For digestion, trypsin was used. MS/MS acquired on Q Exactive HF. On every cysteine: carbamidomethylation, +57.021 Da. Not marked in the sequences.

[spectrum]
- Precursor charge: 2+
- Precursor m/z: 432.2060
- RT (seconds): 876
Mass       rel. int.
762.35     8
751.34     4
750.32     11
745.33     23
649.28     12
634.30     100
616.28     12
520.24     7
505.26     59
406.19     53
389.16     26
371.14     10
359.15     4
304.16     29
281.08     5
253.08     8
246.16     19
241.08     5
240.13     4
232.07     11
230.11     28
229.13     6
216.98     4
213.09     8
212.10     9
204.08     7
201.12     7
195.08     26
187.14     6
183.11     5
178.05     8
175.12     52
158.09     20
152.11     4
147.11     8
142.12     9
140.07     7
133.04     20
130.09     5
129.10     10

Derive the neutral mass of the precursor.
It comes to 862.397 Da, via (m/z − 1.00728) × 2.

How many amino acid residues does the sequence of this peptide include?
Residue count: 7.

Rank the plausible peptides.
* TQEVCAR (prob. 99%)

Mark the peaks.
634.30 -> y5 | 505.26 -> y4 | 406.19 -> y3 | 175.12 -> y1 | 230.11 -> b2 | 389.16 -> y3-NH3 | 745.33 -> y6-NH3 | 133.04 -> imm(C(cam)) | 158.09 -> y1-NH3 | 246.16 -> y2 | 616.28 -> y5-H2O | 232.07 -> internal-CA | 212.10 -> b2-H2O | 213.09 -> b2-NH3 | 762.35 -> y6 | 204.08 -> internal-CA-CO | 229.13 -> y2-NH3 | 359.15 -> b3

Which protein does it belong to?
Triosephosphate isomerase (tpiA, B4F161, Proteus mirabilis), residues 139 to 145.

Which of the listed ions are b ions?
b2 and b3.

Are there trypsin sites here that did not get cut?
Count: 0.